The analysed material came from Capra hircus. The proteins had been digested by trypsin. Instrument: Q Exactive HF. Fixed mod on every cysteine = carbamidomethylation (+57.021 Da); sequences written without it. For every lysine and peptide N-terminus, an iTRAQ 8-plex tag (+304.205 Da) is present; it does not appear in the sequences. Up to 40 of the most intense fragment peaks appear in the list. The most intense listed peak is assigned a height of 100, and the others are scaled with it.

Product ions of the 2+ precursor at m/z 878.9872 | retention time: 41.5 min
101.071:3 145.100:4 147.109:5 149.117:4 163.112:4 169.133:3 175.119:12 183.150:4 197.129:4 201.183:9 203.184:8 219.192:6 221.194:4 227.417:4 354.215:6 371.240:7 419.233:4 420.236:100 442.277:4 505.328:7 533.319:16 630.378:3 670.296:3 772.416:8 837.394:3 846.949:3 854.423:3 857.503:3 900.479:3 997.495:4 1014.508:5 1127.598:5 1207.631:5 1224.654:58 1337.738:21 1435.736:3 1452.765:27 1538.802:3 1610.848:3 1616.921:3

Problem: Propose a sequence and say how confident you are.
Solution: DIPLNQGCLAPVR
ID confidence: very strong
Alternative assignments: none

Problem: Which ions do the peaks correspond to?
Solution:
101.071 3 Q immonium
145.100 4 n/a
147.109 5 n/a
149.117 4 n/a
163.112 4 n/a
169.133 3 internal PV-28
175.119 12 y1
183.150 4 n/a
197.129 4 internal PV
201.183 9 n/a
203.184 8 n/a
219.192 6 n/a
221.194 4 n/a
227.417 4 n/a
354.215 6 y3-17
371.240 7 y3
419.233 4 n/a
420.236 100 b1
442.277 4 y4
505.328 7 a2
533.319 16 b2
630.378 3 b3
670.296 3 internal PLNQGC
772.416 8 y7
837.394 3 n/a
846.949 3 n/a
854.423 3 n/a
857.503 3 b5
900.479 3 y8
997.495 4 y9-17
1014.508 5 y9
1127.598 5 y10
1207.631 5 y11-17
1224.654 58 y11
1337.738 21 y12
1435.736 3 n/a
1452.765 27 n/a
1538.802 3 n/a
1610.848 3 n/a
1616.921 3 n/a

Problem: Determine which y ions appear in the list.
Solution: y1, y3, y4, y7, y8, y9, y10, y11 and y12.

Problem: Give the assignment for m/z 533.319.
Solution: The annotation at m/z 533.319 is b2, which stands for the first 2 residues (DI), charge 1+.